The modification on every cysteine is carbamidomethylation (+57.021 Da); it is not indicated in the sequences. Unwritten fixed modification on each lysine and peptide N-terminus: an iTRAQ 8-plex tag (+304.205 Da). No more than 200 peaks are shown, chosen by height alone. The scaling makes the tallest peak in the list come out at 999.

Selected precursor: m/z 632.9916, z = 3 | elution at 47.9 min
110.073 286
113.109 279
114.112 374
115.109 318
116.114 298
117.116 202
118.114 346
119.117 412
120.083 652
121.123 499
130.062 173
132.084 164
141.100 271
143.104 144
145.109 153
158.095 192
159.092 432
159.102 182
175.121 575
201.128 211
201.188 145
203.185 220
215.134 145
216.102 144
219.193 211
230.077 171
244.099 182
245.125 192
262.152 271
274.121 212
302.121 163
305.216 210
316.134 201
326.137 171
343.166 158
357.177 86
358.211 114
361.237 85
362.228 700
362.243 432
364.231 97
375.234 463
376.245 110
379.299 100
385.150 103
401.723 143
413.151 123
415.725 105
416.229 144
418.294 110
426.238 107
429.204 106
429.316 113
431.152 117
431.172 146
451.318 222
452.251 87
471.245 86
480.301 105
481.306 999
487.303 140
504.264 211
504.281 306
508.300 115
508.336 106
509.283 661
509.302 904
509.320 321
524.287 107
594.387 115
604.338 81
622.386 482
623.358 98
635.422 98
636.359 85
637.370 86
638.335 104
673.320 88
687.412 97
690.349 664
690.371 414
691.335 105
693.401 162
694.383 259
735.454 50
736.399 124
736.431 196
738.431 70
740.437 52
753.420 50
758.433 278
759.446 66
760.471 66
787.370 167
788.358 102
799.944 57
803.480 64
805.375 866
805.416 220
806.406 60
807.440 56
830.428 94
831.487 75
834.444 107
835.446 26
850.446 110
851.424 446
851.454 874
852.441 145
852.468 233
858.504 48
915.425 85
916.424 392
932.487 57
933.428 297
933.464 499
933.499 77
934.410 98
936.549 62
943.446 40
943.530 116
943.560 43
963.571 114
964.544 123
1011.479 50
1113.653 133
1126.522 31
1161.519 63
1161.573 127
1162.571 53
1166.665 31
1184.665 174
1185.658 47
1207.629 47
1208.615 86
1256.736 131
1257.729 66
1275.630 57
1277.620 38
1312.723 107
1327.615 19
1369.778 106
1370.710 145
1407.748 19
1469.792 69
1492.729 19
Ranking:
1. GFLNDLQDWELSR | 99%
PTMs: only the fixed ones
Formula: C78[13C]7H129N22[15N]O26
Calculated mass: 1895.9684 Da
Bond coverage: 12 of 12
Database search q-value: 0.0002
Protein match: RNA polymerase II-associated protein (DS421_19g651050, A0A6B9V986)
Protein positions: 25-37
Observed mass: 1895.953 Da
Order not fixed by the main ion series: none
Annotation: 113.109 = tag reporter, 114.112 = tag reporter, 115.109 = tag reporter, 116.114 = tag reporter, 117.116 = tag reporter, 118.114 = tag reporter, 119.117 = tag reporter, 121.123 = tag reporter, 158.095 = y1-NH3, 159.092 = immonium W, 175.121 = y1, 230.077 = internal ND, 245.125 = y2-NH3, 262.152 = y2, 357.177 = internal DLQ, 358.211 = y3-NH3, 362.228 = b1, 375.234 = y3, 481.306 = a2, 504.281 = y4, 509.302 = b2, 594.387 = a3, 622.386 = b3, 673.320 = y5-NH3, 690.349 = y5, 736.431 = b4, 787.370 = y6-H2O, 788.358 = y6-NH3, 805.375 = y6, 834.444 = b5-NH3, 835.446 = b5-NH3 M+1, 851.454 = b5, 915.425 = y7-H2O, 916.424 = y7-NH3, 933.428 = y7, 936.549 = a6, 964.544 = b6, 1161.573 = y9, 1162.571 = y9 M+1, 1207.629 = b8

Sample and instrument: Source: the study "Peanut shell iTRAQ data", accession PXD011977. The sample material stems from Arachis hypogaea. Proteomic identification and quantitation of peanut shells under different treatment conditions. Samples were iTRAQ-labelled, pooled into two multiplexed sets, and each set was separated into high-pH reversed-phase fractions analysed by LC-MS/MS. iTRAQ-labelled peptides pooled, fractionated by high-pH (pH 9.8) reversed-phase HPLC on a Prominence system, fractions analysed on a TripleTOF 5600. The sample: run type: fraction series; material: shell; extract: high-pH reversed-phase peptide fraction; itraq channels: mixed treatment conditions. Digest: trypsin. Mass spectrometer: TripleTOF 5600.